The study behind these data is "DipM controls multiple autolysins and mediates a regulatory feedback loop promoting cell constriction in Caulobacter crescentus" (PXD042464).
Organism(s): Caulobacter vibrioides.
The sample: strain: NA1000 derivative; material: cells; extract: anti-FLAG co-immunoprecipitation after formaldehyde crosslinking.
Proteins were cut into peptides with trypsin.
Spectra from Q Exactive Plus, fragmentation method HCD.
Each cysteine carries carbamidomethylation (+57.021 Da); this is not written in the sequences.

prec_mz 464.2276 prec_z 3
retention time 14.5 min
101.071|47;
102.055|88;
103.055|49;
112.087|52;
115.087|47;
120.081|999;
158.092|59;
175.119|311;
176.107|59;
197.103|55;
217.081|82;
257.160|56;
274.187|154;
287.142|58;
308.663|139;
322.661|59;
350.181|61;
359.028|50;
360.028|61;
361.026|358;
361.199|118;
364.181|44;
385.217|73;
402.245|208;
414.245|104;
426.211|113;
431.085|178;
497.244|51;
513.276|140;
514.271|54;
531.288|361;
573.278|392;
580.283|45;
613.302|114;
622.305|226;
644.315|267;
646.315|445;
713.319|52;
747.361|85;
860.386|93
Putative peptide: FGRPDATDEQVR
Posterior probability: 99%
Mods: none; Molecular formula: C58H91N19O21; Calculated monoisotopic mass: 1389.6637 Da; Cleavages seen: 9 of 11; Protein: Multidrug/protein/lipid ABC transporter family, ATP-binding and permease protein (CCNA_03383, A0A0H3CD50); Residues: 472-483; Species: Caulobacter vibrioides; Observed mass: 1389.661 Da
Fragment annotation:
120.08 → Imm-F
646.32 → y5
573.28 → b5
531.29 → y4
175.12 → y1
644.32 → b6
622.31 → y11^2+
402.25 → y3
274.19 → y2
513.28 → y4-18
361.20 → b3
613.30 → y11-18^2+
426.21 → internal GRPD
860.39 → b8
102.06 → Imm-E
747.36 → y6
217.08 → internal TD
385.22 → y3-17
322.66 → b6^2+
158.09 → y1-17
287.14 → b5^2+
257.16 → y2-17
112.09 → Imm-R-17
101.07 → Imm-Q
364.18 → b7-18^2+